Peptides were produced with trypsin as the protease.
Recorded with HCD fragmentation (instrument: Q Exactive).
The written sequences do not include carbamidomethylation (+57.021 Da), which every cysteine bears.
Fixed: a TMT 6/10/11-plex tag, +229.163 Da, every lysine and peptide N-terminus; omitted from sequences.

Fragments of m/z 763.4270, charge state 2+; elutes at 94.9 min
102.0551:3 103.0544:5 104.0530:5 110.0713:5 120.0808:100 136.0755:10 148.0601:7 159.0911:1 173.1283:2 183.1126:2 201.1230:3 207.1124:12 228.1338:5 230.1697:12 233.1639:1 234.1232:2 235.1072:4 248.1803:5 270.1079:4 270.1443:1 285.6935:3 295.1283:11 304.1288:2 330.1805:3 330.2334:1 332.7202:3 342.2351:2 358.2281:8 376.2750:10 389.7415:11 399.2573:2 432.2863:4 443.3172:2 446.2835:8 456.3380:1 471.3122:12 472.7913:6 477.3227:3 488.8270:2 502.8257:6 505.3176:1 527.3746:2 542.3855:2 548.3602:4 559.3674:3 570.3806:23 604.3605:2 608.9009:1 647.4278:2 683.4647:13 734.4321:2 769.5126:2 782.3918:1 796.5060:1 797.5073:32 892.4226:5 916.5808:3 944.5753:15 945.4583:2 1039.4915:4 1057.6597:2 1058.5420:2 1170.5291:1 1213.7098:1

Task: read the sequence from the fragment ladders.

Precursor neutral mass is 1524.839 Da (m/z 763.4270, charge state 2+).

b ladder as read from the N-terminus, with a proton (1.007) as the base:
b1 358.2281: +357.2208 = Q with the terminal +229.16
b2 471.3122: +113.0841 = L/I
b3 570.3806: +99.0684 = V
b4 683.4647: +113.0841 = L/I
b5 797.5073: +114.0426 = N
b6 944.5753: +147.0680 = F
b7 1057.6597: +113.0844 = L/I
MH+ - H2O - last b ion: 450.18 = a stretch that the mass alone does not identify

Putting the steps together: QLVLNFL<450.18>. This is not a full sequence. Each L may be isoleucine.

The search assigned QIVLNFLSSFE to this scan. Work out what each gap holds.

450.18 Da is SSFE, whose residues add up to 450.175.
The peptide's calculated mass is 1524.839 Da.

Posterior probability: 99%
Fragment annotation:
ion	m/z
imm(E)	102.0551
imm(F)	120.0808
y1	148.0601
internal LS-CO	173.1283
internal LS-H2O	183.1126
internal LS	201.1230
internal SF-CO	207.1124
internal LN	228.1338
tag ion	230.1697
internal SF	235.1072
y2	295.1283
a1	330.2334
b1	358.2281
a2	443.3172
b2	471.3122
a3	542.3855
b3	570.3806
b4	683.4647
a5	769.5126
b5	797.5073
a6	916.5808
b6	944.5753
b7	1057.6597
b9-H2O	1213.7098